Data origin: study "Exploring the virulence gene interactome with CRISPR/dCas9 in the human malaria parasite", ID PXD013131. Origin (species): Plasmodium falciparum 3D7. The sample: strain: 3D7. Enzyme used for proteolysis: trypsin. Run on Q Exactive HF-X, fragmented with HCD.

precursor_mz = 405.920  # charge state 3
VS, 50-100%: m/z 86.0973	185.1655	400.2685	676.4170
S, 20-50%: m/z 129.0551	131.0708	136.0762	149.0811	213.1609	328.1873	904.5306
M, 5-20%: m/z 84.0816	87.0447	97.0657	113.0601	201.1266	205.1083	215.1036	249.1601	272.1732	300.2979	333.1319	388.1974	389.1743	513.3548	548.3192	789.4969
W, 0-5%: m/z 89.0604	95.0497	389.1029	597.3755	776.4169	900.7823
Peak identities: 400.2685 y3+, 513.3548 y4+, 676.4170 y5+, 789.4969 y6+, 904.5306 y7+, 213.1609 b2+, 185.1655 a2+, 215.1036 int. VD, 328.1873 int. LVD, 84.0816 imm. K-NH3, 86.0973 imm. L/I, 136.0762 imm. Y
What it could be:
#1 VLVDIYIPRK (99%)
PTMs: none
Theoretical neutral mass: 1214.7387 Da
Explained intensity: 63%
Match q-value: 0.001
Source protein: 40S ribosomal protein S21 (PF3D7_1144000, Q8IHS5)
Protein positions: 7-16
Protein's organism: Plasmodium falciparum